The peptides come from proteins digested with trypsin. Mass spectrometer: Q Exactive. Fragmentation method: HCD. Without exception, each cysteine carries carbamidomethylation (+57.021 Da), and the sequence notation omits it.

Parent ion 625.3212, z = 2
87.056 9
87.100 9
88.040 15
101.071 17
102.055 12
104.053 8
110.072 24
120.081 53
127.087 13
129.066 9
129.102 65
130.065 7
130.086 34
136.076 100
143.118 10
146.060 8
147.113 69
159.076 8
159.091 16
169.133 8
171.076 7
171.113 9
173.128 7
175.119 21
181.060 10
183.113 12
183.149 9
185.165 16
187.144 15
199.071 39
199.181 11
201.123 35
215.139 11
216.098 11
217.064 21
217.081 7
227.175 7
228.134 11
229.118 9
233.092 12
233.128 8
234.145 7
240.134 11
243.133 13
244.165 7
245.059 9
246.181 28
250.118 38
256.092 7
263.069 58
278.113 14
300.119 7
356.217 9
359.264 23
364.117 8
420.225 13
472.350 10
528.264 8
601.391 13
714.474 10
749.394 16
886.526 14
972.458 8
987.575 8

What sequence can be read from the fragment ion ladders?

The uncharged mass of the precursor at m/z 625.3212 (2+) is 1248.628 Da.

y-ion series, C-terminus onward, starting at 19.018 (water plus a proton):
y1 147.113: +128.095 = K
y2 246.181: +99.068 = V
y3 359.264: +113.083 = L/I
y4 472.350: +113.086 = L/I
y5 601.391: +129.041 = E
y6 714.474: +113.083 = L/I
y8 886.526: +172.052 = a gap (could be D + G, in either order)
y9 987.575: +101.049 = T
MH+ exceeds the last y ion by 262.06, corresponding to a gap (could be D + M(+15.99), in either order)

b ions in order from the N-terminus, measured from a proton (1.007):
b2 263.069: +262.062 = a gap (could be D + M(+15.99), or M + M, in either order)
b3 364.117: +101.048 = T

From these steps alone: [262.062 Da]T[172.052 Da]LELLVK. Read L as L or I.

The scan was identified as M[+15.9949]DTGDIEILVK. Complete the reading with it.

The gap of 262.062 is M[+15.9949]D, calculated 262.062.
The gap of 172.052 is GD, calculated 172.048.
Calculated mass 1248.627 Da; observed 1248.628 Da.

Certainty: 99%
Fragment annotation: Imm-D = 88.04, Imm-E = 102.06, Imm-M = 104.05, y1-H2O = 129.10, y1-NH3 = 130.09, y1 = 147.11, b2-CH4SO = 199.07, b2-H2O = 245.06, y2 = 246.18, b2 = 263.07, b3-CH4SO = 300.12, internal IEI = 356.22, y3 = 359.26, b3 = 364.12, y4 = 472.35, y5 = 601.39, y6 = 714.47, y8 = 886.53, y9 = 987.58